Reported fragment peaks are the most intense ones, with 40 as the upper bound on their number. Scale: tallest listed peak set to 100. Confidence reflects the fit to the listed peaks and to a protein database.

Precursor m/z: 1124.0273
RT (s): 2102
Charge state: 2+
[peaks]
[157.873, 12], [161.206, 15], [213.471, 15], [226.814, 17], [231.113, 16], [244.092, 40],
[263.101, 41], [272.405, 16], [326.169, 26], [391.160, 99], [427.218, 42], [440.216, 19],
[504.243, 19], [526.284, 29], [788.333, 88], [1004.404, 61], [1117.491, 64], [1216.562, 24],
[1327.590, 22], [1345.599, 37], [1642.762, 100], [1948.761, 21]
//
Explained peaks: int. DQ (244.092) | b2 (263.101) | b3 (391.160) | int. PSIE (427.218) | b4 (504.243) | int. PSIEV (526.284) | y6 (788.333) | y8 (1004.404) | y9 (1117.491) | y10 (1216.562) | y11-H2O (1327.590) | y11 (1345.599) | y14 (1642.762)
Best match: FDQLTPSIEVITDHNC(cam)ETK
Reliability: very high, 99%
PTMs: carbamidomethylation on C16; Elemental formula: C96H151N25O35S; Theoretical neutral mass: 2246.0525 Da; Error: -5.5 ppm; Explained intensity: 81%; Bond coverage: 9 of 18; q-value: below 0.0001; From protein: PKD domain containing protein (Fjoh_4750, A5FAL4); Residues: 1202-1220; Taxon: Flavobacterium johnsoniae

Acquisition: Species sampled: Flavobacterium johnsoniae UW101. Experimental condition: strain: UW101; material: soluble fraction; extract: SDS-PAGE gel bands, trypsin digest. The digestion used trypsin. Mass spectrometer: Orbitrap Fusion Lumos.